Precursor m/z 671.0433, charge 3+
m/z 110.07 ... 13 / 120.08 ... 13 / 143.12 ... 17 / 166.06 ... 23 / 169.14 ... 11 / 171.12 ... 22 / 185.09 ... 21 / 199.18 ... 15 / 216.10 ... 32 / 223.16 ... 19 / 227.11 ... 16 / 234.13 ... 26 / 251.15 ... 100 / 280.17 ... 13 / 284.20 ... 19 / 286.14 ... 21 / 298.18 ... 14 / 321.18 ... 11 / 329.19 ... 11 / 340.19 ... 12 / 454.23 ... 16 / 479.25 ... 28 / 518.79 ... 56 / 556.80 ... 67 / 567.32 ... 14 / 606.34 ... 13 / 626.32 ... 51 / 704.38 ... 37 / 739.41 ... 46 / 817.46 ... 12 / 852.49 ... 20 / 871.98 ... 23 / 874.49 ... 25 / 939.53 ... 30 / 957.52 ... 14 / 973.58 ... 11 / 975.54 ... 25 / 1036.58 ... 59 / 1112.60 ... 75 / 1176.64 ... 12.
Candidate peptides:
  LHPELNLGTPSILFSASSK: 99%
Modifications: none; Molecular formula: C91H147N23O28; Theoretical neutral mass: 2010.0786 Da; Error: +14.6 ppm; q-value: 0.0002; Taxon: Carnobacterium maltaromaticum; Neutral mass: 2010.108 Da
Explained peaks:
* 321.18 = y3 +SSK
* 479.25 = y5 +SA
* 626.32 = y6 +F
* 739.41 = y7 +L
* 852.49 = y8 +I
* 939.53 = y9 +S
* 1036.58 = y10 +P
* 518.79 = y10 2+
* 251.15 = b2 +LH
* 704.38 = b6
* 817.46 = b7 +L
* 874.49 = b8 +G
* 975.54 = b9 +T
* 1176.64 = y12-H2O
* 871.98 = y17-H2O 2+
* 957.52 = b9-H2O
* 223.16 = a2
* 143.12 = int. LG-CO
* 171.12 = int. LG
* 185.09 = int. PS
* 227.11 = int. PE
* 280.17 = int. PSI-H2O
* 286.14 = int. TPS
* 298.18 = int. PSI
* 340.19 = int. PEL
* 454.23 = int. PELN
* 567.32 = int. PELNL
* 110.07 = imm(H)
* 120.08 = imm(F)

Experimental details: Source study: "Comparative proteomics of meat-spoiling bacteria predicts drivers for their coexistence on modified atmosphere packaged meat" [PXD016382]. Conditions of this sample: material: bacterial cells; medium: meat simulation medium; time: exponential growth phase. Digestion of the proteins employed trypsin. Mass spectrometer: Q Exactive HF-X. Fragmentation method: HCD.